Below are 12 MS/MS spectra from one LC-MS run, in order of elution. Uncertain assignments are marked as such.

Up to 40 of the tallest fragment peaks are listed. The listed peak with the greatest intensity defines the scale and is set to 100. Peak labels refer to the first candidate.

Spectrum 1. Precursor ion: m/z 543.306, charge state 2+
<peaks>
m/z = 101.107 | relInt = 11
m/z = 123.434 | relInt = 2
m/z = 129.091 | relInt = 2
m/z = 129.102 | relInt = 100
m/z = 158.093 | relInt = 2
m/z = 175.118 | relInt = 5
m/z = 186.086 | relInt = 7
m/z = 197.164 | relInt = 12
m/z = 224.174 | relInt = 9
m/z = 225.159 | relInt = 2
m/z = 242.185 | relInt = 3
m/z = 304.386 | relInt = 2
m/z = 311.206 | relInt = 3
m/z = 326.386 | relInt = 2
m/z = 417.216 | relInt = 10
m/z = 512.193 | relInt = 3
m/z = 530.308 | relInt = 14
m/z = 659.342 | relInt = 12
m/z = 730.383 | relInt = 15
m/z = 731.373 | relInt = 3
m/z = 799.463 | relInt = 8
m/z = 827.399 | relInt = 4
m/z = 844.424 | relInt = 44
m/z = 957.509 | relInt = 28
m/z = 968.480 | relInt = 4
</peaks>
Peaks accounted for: y1 +R 175.118; y4 +ANG 417.216; y5 +I 530.308; y6 +E 659.342; y7 +A 730.383; y8 +N 844.424; y9 +L 957.509; b2 +KL 242.185; y1-17 158.093; y8-17 827.399; b2-18 224.174; b2-17 225.159; a1 101.107; int NA 186.086
Leading candidate: KLNAEIANGR, probability 50%; KLNAELANGR, probability 50%
The sequence fits with Ile and with Leu.

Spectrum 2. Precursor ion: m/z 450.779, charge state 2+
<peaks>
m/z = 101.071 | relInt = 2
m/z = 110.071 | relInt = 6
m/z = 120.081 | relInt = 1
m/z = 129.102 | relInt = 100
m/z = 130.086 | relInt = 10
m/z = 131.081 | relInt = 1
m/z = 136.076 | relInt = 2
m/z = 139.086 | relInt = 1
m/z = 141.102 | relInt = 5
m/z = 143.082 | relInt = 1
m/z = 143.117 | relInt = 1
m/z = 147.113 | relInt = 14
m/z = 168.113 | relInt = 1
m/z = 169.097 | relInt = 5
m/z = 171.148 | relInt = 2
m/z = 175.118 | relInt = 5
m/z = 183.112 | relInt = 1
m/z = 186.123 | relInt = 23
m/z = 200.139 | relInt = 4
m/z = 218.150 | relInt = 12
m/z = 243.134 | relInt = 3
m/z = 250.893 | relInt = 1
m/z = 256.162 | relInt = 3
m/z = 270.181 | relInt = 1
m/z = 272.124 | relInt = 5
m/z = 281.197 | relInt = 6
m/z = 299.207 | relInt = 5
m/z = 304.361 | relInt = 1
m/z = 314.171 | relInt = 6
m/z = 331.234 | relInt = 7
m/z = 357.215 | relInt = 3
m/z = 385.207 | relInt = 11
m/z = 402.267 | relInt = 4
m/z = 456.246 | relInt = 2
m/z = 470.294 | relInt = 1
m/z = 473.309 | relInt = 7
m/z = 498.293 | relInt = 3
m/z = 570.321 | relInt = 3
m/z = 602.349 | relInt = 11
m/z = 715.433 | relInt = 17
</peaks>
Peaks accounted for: y1 +K 147.113; y2 +A 218.150; y3 +I 331.234; y4 +A 402.267; y5 +A 473.309; y6 +E 602.349; y7 +L 715.433; b2 +GK 186.123; b3 +L 299.207; b6 +EAA 570.321; y1-18 129.102; y1-17 130.086; y2-18 200.139; b2-18 168.113; b2-17 169.097; b3-18 281.197; int AA 143.082; int LE 243.134; int EAA 272.124; int LEA 314.171; int LEAA 385.207
Leading candidate: GKLEAAIAK, probability 99%
Modified residues: none

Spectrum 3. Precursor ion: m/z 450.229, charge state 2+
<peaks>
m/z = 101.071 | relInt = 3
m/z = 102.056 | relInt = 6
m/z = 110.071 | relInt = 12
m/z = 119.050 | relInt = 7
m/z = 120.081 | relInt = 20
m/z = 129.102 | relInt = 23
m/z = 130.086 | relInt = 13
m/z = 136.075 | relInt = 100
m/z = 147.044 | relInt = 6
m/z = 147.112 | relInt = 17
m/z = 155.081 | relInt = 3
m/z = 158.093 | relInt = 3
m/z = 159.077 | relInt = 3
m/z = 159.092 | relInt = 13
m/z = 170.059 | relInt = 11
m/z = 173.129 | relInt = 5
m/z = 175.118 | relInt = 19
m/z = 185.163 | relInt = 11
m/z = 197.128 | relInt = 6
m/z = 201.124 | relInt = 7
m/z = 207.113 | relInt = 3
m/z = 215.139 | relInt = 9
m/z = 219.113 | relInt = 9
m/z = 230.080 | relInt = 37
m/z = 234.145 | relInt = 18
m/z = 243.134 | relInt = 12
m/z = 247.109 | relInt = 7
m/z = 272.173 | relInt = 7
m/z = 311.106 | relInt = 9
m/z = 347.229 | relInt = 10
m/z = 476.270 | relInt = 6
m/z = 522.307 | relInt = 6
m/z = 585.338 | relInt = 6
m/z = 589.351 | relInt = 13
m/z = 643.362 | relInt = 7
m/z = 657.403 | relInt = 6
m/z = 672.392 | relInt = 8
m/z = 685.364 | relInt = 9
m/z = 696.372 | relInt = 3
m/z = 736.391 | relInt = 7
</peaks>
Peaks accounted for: y1 +K 147.112; y2 +S 234.145; y3 +L 347.229; y4 +E 476.270; y5 +I 589.351; y6 +M[Oxidation] 736.391; b2 +YM[Oxidation] 311.106; y1-18 129.102; y1-17 130.086; y6-64 672.392; b2-64 247.109; int LS-28 173.129; int LS 201.124; int IE-28 215.139; int IE 243.134; immonium E 102.056; immonium Y 136.075
Leading candidate: YM[Oxidation]IELSK, probability 99%
Modified residues: oxidation on M2

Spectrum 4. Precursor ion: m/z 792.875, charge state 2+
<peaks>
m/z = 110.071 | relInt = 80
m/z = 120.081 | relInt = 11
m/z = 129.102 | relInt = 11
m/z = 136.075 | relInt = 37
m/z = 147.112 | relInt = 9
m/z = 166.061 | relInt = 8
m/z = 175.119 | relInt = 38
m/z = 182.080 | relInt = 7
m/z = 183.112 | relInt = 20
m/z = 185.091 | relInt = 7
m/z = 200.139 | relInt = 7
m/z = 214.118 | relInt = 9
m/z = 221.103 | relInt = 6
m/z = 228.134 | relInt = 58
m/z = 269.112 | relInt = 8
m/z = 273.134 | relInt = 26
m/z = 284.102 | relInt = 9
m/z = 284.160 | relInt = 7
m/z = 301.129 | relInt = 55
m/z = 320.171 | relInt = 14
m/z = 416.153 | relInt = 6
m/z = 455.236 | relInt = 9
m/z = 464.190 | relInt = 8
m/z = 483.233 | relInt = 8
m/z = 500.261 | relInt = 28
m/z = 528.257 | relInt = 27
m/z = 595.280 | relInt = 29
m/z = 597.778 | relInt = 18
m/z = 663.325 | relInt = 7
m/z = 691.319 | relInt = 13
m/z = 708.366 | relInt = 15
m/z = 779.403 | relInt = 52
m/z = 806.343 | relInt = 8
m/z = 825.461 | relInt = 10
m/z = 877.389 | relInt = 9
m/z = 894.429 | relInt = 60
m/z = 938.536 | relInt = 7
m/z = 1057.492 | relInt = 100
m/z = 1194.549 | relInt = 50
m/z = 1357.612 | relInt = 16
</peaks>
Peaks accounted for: y1 +R 175.119; y5 595.280; y6 +I 708.366; y7 +A 779.403; y8 +D 894.429; y9 +Y 1057.492; y10 +H 1194.549; y10^2 597.778; y11 +Y 1357.612; b3 +GAV 228.134; b5 +YH 528.257; b6 +Y 691.319; b7 +D 806.343; b8 +A 877.389; a3 200.139; a5 500.261; a6 663.325; int YH-28 273.134; int YH 301.129; int HYD 416.153; int YHY 464.190; immonium H 110.071; immonium F 120.081; immonium Y 136.075
Leading candidate: GAVYHYDAIGSFER, probability 99%
Modified residues: none

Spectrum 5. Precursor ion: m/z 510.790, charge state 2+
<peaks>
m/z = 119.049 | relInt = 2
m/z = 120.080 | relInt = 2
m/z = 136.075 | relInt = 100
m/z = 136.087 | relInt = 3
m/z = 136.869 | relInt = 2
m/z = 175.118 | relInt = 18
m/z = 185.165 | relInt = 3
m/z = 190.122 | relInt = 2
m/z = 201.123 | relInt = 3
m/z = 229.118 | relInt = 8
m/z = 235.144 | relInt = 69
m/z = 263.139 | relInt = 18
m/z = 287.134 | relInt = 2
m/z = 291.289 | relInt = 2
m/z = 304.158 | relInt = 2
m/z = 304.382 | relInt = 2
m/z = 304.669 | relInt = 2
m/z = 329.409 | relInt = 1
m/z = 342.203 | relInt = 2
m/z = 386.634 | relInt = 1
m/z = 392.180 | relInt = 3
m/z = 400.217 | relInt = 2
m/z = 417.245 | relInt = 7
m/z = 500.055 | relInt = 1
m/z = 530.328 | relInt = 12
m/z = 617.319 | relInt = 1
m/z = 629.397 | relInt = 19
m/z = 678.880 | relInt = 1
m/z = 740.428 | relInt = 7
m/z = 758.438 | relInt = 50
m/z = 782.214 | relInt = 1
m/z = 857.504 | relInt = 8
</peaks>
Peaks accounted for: y1 +R 175.118; y2 +E 304.158; y3 +L 417.245; y4 +L 530.328; y5 +V 629.397; y6 +E 758.438; y7 +V 857.504; b2 +YV 263.139; b3 +E 392.180; y2-17 287.134; y3-17 400.217; y6-18 740.428; a2 235.144; int VE-28 201.123; int VE 229.118; int EVL 342.203; immonium Y 136.075
Leading candidate: YVEVLLER, probability 99%
Modified residues: none

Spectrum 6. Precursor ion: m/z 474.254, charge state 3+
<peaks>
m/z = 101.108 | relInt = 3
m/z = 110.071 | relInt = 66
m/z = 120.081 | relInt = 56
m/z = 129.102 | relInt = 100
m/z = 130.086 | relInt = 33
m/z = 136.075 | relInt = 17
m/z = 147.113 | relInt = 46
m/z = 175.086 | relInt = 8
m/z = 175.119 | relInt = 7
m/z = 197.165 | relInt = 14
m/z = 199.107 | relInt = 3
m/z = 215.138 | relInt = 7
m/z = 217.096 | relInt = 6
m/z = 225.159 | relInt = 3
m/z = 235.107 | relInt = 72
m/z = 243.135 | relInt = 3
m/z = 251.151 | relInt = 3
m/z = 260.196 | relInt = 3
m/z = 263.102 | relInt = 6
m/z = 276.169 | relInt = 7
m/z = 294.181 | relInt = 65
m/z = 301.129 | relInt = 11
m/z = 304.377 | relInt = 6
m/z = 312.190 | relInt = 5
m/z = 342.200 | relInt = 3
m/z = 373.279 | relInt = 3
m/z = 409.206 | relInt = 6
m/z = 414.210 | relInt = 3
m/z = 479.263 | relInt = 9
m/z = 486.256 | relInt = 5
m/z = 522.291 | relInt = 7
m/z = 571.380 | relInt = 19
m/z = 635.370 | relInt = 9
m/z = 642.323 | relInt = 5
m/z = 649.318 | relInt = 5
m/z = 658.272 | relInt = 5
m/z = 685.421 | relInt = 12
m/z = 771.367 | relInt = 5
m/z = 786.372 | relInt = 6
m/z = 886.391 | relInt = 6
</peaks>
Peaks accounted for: y1 +K 147.113; y2 +F 294.181; y3 +D 409.206; y4 +L 522.291; y5 +L 635.370; b4 486.256; b5 +Y 649.318; b6 +H 786.372; y1-18 129.102; y1-17 130.086; y2-18 276.169; b2-17 225.159; a1 101.108; int IE-28 215.138; int DF-28 235.107; int IE 243.135; int HL 251.151; int DF 263.102; int YH 301.129; int LLD 342.200; int YHL 414.210; int HLLD 479.263; immonium H 110.071; immonium F 120.081; immonium Y 136.075
Leading candidate: KIEDYHLLDFK, probability 99%
Modified residues: none

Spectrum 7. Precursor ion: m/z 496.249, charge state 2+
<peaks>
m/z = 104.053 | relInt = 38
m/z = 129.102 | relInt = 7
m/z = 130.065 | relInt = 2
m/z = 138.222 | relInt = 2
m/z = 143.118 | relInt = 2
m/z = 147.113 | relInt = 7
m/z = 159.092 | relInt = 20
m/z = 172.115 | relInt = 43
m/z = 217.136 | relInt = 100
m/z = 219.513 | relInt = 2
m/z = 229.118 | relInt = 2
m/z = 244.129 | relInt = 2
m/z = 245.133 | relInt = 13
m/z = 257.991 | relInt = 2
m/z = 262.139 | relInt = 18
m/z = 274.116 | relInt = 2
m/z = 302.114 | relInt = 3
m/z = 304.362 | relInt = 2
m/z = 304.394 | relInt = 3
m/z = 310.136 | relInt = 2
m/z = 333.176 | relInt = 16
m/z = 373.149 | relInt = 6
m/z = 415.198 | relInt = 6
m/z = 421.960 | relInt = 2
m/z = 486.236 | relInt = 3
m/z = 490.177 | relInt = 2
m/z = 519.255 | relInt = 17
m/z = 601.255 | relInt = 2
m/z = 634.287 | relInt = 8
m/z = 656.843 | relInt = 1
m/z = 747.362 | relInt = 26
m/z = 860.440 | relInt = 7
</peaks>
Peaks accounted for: y1 +K 147.113; y2 +D 262.139; y3 +A 333.176; y4 +W 519.255; y5 +D 634.287; y6 +L 747.362; y7 +I 860.440; b2 +MI 245.133; y1-18 129.102; y2-18 244.129; a2 217.136; int LD 229.118; int DW-28 274.116; int DW 302.114; int DWA 373.149; int LDW 415.198; int LDWA 486.236; immonium M 104.053; immonium W 159.092
Leading candidate: MILDWADK, probability 99%
Modified residues: none

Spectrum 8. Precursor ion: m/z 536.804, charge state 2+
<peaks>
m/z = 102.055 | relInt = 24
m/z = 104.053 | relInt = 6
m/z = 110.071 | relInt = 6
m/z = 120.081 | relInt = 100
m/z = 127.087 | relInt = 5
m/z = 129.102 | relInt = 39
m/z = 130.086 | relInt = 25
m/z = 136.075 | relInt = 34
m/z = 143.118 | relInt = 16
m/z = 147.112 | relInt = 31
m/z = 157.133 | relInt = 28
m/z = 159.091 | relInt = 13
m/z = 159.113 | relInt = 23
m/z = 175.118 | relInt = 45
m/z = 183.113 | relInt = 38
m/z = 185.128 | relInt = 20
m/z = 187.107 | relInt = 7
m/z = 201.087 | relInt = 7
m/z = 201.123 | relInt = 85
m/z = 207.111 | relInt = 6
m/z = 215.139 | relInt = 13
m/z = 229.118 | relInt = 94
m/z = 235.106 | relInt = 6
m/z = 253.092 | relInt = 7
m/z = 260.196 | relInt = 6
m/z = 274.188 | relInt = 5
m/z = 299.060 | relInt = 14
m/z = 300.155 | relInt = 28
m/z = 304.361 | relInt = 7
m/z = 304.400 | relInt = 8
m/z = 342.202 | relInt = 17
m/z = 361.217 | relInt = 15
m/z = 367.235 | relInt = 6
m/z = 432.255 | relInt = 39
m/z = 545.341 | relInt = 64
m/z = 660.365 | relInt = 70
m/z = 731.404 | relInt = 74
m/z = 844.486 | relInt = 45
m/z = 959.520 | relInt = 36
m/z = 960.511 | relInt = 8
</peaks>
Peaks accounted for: y1 +R 175.118; y2 +V 274.188; y3 +S 361.217; y4 +A 432.255; y5 +L 545.341; y6 +D 660.365; y7 +A 731.404; y8 +L 844.486; y9 +D 959.520; b2 +LD 229.118; b3 +L 342.202; a2 201.123; int LA-28 157.133; int SV-28 159.113; int LA 185.128; int SV 187.107; int DLA 300.155
Leading candidate: LDLADLASVR, probability 99%
Modified residues: none

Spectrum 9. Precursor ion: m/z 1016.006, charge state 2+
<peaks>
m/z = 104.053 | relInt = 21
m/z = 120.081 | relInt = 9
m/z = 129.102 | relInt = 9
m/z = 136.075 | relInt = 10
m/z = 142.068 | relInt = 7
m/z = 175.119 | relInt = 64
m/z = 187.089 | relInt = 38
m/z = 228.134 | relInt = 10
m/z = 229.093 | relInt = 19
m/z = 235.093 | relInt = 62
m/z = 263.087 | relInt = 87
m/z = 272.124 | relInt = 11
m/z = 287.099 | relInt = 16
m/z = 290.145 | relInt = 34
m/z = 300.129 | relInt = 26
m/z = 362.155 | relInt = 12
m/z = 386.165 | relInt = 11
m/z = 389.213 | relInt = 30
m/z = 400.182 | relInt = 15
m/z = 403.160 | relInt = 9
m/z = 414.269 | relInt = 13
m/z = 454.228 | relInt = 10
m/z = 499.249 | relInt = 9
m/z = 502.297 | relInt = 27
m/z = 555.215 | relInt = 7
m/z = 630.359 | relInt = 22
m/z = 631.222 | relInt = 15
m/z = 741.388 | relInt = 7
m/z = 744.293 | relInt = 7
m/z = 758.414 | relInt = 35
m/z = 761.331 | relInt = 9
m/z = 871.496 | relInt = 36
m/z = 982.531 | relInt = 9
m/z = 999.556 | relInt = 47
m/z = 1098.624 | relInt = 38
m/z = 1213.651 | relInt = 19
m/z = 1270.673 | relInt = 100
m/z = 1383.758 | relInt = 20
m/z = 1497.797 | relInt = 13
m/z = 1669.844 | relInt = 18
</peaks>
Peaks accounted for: y1 +R 175.119; y2 +D 290.145; y3 +V 389.213; y4 +L 502.297; y5 +Q 630.359; y6 +Q 758.414; y7 +L 871.496; y8 +Q 999.556; y9 +V 1098.624; y10 +D 1213.651; y11 +G 1270.673; y12 +L 1383.758; y13 +N 1497.797; y15 +GD 1669.844; b2 +MM 263.087; b3 +V 362.155; b7 761.331; y6-17 741.388; y8-17 982.531; b6-17 631.222; a2 235.093; int NL 228.134; int VGD 272.124; int GDN 287.099; int VGDN 386.165; int GDNL 400.182; immonium M 104.053
Leading candidate: MMVGDNLGDVQLQQLVDR, probability 99%
Modified residues: none

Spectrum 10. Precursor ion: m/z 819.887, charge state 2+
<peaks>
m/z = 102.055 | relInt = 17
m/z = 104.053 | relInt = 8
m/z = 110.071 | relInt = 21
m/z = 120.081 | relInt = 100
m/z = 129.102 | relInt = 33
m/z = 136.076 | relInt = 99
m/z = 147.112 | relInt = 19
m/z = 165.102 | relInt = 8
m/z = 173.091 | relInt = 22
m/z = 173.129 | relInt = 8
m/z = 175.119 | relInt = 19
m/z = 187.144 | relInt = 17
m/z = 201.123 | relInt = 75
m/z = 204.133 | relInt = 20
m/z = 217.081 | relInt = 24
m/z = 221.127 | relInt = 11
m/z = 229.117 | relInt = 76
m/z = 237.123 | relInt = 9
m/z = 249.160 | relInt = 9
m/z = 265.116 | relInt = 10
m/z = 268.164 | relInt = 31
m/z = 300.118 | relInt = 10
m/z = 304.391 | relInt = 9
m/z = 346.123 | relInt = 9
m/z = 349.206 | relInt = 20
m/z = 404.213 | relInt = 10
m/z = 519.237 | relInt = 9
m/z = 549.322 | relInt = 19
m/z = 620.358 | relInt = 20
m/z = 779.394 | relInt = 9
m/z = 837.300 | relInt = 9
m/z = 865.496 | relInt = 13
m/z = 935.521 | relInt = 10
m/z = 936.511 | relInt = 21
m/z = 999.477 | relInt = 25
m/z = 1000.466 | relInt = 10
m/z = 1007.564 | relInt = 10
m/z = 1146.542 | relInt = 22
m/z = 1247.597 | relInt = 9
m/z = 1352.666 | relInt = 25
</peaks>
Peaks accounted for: y1 +K 147.112; y2 +G 204.133; y4 +AE 404.213; y5 +D 519.237; y7 +FL 779.394; y9 +GY 999.477; y10 +F 1146.542; y11 +T 1247.597; b2 +VE 229.117; y1-18 129.102; a2 201.123; int YT-28 237.123; int YT 265.116; immonium E 102.055; immonium F 120.081; immonium Y 136.076
Leading candidate: VEYTFGYFLDAEGK, probability 99%
Modified residues: none

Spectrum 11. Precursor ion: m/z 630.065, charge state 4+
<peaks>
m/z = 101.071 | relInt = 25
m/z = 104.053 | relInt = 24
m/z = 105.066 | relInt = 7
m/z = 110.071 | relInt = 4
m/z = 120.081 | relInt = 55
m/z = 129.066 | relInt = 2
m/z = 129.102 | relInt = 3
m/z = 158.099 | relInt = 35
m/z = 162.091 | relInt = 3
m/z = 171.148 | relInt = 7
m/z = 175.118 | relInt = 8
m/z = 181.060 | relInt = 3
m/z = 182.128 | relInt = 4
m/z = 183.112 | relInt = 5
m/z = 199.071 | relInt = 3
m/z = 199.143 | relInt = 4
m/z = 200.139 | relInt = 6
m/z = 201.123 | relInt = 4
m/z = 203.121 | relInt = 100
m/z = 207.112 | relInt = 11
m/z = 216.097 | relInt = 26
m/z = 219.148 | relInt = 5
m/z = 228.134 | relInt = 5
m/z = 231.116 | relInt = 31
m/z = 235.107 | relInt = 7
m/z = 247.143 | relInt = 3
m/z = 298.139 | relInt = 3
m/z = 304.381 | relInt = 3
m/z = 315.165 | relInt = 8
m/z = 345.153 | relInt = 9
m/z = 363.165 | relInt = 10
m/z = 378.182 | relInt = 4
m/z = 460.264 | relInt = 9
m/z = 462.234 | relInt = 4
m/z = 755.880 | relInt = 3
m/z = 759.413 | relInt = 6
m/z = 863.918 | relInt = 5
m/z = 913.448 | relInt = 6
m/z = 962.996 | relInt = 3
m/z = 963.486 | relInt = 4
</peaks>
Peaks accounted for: y1 +R 175.118; y3 +RE 460.264; y6 +LAD 759.413; y13^2 755.880; y15^2 +TD 863.918; y16^2 +V 913.448; y17^2 +V 962.996; b2 +MV 231.116; b3 +F 378.182; a2 203.121; int VV-28 171.148; int VT-18 183.112; int VV 199.143; int QV-28 200.139; int VT 201.123; int FS-28 207.112; int SQ 216.097; int VF-28 219.148; int QV 228.134; int FS 235.107; int VF 247.143; int SQV 315.165; int FSQ-18 345.153; int FSQ 363.165; int VFSQ 462.234; immonium Q 101.071; immonium M 104.053; immonium H 110.071; immonium F 120.081
Leading candidate: MVFSQVVTDLEHLGSDLADRER, probability 90%
Modified residues: none

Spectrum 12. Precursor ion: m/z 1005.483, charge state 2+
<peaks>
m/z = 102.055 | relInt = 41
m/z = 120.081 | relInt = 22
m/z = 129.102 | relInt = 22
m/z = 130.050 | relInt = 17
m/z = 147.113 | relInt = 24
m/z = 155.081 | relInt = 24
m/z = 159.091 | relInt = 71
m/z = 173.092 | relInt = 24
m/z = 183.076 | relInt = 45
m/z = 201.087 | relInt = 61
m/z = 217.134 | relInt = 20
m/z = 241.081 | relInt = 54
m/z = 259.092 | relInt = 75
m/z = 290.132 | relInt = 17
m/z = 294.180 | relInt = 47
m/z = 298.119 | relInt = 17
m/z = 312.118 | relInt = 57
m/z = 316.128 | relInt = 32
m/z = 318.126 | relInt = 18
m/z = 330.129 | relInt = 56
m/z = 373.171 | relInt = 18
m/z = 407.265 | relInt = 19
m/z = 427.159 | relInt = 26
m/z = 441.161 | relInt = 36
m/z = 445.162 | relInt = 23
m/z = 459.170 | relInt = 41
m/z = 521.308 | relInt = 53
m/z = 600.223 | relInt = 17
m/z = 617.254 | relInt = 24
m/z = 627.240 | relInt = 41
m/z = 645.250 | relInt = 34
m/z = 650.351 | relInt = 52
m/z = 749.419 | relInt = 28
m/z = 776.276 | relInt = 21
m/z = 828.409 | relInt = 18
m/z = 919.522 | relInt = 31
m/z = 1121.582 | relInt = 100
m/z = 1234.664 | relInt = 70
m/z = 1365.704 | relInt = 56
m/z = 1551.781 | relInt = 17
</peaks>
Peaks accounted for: y1 +K 147.113; y2 +F 294.180; y3 +L 407.265; y4 +N 521.308; y5 +E 650.351; y6 +V 749.419; y8 +GL 919.522; y10 +DS 1121.582; y11 +I 1234.664; y12 +M 1365.704; y13 +W 1551.781; b2 +EA 201.087; b3 +E 330.129; b4 +E 459.170; b5 +W 645.250; y1-18 129.102; b2-18 183.076; b3-18 312.118; b4-18 441.161; b5-18 627.240; a1 102.055; a2 173.092; a5 617.254; int EE-18 241.081; int EE 259.092; int WM-28 290.132; int EW-18 298.119; int EW 316.128; int WM 318.126; int IDSG 373.171; immonium F 120.081; immonium W 159.091
Leading candidate: EAEEWMIDSGLVENLFK, probability 99%
Modified residues: none

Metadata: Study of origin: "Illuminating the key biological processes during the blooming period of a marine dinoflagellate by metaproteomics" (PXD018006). In terms of species, the sample is from Prorocentrum donghaiense. Sample details: material: cells (field phytoplankton); setting: coastal sea, dinoflagellate bloom area; extract: tryptic peptides, high-pH reversed-phase fraction. Enzyme: trypsin. MS2 spectra: HCD, acquired on Q Exactive HF.